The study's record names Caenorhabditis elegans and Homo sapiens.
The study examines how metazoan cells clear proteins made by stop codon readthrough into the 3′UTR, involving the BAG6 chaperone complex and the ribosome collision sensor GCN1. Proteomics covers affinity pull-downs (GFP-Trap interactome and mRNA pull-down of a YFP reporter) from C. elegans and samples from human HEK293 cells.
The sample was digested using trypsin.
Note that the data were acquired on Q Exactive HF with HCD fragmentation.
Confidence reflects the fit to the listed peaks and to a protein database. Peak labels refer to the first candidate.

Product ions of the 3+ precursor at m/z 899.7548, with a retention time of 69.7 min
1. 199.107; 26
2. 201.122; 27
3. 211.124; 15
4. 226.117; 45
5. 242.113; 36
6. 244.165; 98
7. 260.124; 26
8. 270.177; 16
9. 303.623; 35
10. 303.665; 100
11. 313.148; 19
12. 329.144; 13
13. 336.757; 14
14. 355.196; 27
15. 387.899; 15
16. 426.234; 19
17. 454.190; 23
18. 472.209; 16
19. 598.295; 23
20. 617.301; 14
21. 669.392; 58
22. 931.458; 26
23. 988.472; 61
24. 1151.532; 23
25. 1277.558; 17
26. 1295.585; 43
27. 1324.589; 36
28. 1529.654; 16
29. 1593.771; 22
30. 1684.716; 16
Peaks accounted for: -
Proposed peptide: no peptide assigned
Observed mass: 2696.243 Da